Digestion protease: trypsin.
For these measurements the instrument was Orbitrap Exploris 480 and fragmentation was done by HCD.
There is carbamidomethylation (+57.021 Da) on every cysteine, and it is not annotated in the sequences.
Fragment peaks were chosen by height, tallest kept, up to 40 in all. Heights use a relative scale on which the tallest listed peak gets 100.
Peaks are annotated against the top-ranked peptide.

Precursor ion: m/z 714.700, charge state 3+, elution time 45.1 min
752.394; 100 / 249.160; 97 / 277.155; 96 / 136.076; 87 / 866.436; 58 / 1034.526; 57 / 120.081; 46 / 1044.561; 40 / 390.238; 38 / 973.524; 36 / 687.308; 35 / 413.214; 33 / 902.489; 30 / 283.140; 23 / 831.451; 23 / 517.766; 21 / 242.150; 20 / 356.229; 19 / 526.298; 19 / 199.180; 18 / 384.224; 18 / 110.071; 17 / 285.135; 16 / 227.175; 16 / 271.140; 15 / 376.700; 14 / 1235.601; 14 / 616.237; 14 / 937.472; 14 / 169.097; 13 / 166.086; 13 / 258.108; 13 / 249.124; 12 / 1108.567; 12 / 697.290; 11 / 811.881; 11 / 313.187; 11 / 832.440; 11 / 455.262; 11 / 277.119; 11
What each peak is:
- 413.214: y3 +HEK
- 526.298: y4 +I
- 752.394: y6 +PE
- 376.700: y6^2+
- 866.436: y7 +N
- 937.472: y8 +A
- 1034.526: y9 +P
- 517.766: y9^2+
- 1235.601: y11 +SN
- 277.155: b2 +YL
- 390.238: b3 +L
- 1108.567: b9
- 811.881: y14-NH3^2+
- 249.160: a2
- 169.097: internal-PA
- 199.180: internal-LL-CO
- 227.175: internal-LL
- 242.150: internal-LQ
- 249.124: internal-Q[Deamidated]F-CO
- 258.108: internal-QQ[Deamidated]
- 277.119: internal-Q[Deamidated]F
- 283.140: internal-NPA
- 110.071: imm. H
- 120.081: imm. F
- 136.076: imm. Y
Candidates:
1. YLLLQQ[Deamidated]FSNPANPEIHEK - uncertain
2. YLLLQ[Deamidated]QFSNPANPEIHEK - uncertain
These differ only in where the modification sits.
Measured neutral mass: 2141.078 Da